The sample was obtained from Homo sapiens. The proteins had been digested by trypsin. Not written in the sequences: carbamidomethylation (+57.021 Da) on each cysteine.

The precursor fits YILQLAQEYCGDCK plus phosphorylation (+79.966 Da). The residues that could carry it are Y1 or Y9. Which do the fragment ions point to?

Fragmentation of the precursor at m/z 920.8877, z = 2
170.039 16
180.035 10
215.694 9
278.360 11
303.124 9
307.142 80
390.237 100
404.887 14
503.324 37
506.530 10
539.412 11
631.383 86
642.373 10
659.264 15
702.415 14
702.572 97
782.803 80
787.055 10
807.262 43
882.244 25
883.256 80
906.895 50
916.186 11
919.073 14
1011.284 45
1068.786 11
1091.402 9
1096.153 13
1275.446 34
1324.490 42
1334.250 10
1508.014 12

The peptide is YILQLAQEY[Phospho]CGDCK; the site is Y9. The evidence from b3+ at 390.237, b5+ at 631.383 and y12++ at 782.803 fits Y9 and not Y1.

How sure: 0.99
Fragment annotation:
  390.237 b3+
  631.383 b5+
  307.142 y2+
  782.803 y12++
  1011.284 y7+
  882.244 y6+
  702.415 b6+